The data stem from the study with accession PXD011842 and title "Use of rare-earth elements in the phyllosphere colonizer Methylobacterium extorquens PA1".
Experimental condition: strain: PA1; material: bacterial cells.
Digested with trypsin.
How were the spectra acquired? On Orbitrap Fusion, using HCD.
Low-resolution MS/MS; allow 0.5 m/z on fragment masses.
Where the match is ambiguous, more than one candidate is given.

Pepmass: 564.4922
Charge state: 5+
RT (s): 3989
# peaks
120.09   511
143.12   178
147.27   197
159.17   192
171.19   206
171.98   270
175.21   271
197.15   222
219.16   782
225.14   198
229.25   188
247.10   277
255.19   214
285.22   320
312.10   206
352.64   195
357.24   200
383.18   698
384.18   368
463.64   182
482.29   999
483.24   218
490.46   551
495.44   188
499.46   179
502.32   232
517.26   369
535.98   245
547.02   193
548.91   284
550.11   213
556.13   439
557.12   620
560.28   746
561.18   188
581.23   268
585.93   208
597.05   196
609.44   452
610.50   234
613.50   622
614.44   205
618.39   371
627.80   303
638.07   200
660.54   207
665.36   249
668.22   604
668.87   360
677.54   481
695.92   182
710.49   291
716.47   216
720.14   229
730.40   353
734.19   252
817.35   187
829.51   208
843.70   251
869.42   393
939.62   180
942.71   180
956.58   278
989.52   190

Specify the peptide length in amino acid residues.
25 amino acid residues.

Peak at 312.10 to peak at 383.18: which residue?
The peaks are 71.08 apart, matching alanine (A) with residue mass 71.04.

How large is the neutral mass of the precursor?
2817.425 Da, which is the difference m/z − 1.00728 multiplied by 5.

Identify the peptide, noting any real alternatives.
VFTDAGEHVPVTVLQIDQC[Carbamidomethyl]QVVAHR - very high, 99%

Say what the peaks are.
y1 (175.21), y2 (312.10), y3 (383.18), y4 (482.29), y5 (581.23), y7 (869.42), y8²⁺ (499.46), y10²⁺ (613.50), y12²⁺ (734.19), b2 (247.10), b9 (956.58), b12²⁺ (627.80), b12-H2O²⁺ (618.39), a2 (219.16), imm(F) (120.09), y4 M+1 (483.24)